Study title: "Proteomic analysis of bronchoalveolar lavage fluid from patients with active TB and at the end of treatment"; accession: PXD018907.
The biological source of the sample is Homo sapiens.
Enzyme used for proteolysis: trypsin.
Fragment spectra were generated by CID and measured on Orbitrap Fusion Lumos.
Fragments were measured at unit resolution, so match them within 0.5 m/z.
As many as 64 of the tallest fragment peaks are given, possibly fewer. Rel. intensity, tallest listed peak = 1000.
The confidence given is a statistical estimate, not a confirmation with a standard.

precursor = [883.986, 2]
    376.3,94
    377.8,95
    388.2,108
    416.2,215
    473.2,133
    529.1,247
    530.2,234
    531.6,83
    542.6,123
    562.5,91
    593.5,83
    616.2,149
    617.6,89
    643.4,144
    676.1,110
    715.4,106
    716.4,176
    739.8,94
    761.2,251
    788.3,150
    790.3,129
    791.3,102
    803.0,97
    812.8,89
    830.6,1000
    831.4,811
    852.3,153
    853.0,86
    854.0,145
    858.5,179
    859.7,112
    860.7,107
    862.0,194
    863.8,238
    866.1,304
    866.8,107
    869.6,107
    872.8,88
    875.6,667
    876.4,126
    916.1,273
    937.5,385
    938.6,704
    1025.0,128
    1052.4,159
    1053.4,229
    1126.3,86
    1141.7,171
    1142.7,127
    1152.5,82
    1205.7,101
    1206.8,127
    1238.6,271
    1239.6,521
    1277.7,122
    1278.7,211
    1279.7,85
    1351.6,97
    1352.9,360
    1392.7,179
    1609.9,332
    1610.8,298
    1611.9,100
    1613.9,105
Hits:
* [+229.1629]-WLSVDFNNWK[+229.1629] [very strong]
Calculated mass: 1765.9557 Da
Matched intensity: 23%
Bond coverage: 8 of 9
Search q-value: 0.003
Source protein: Prostaglandin E synthase 3 (PTGES3, Q15185)
Residues: 98-107
Species: Homo sapiens
Observed mass: 1765.957 Da
Order not fixed by the main ion series: none
Fragment annotation:
376.3: y1
388.2: a1
416.2: b1
562.5: y2
616.2: b3
676.1: y3 or y9(2+)
715.4: b4
790.3: y4
830.6: b5
937.5: y5
1052.4: y6
1205.7: b8
1238.6: y8
1351.6: y9